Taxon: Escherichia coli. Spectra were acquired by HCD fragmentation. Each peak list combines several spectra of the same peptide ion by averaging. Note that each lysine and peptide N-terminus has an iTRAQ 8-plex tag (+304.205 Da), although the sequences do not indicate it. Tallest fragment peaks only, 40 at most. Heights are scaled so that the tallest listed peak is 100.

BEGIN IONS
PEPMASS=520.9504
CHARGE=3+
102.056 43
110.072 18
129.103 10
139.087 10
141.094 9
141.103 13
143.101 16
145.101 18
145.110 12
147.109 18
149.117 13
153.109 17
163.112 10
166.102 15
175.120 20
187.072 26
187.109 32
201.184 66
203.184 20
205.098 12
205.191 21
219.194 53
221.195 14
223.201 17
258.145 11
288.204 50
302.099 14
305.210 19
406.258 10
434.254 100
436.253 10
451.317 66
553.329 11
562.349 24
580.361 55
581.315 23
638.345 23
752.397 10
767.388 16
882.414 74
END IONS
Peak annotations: 451.317: y1 +K, 580.361: y2 +E, 434.254: b1 +E, 638.345: b3 +FG, 767.388: b4 +E, 882.414: b5 +D, 562.349: y2-H2O, 406.258: a1, 553.329: a2, 302.099: int GED, 102.056: imm. E, 305.210: tag ion
Potential peptides:
* EFGEDVEK (confidence 99%)
Mods: only the fixed ones | Chemical formula: C55[13C]14H109N15[15N]2O23 | Cleavages seen: 6 of 7 | Source protein: Ubiquinone biosynthesis accessory factor UbiK (ubiK, Q46868) | Position in protein: 24-31 | Species: Escherichia coli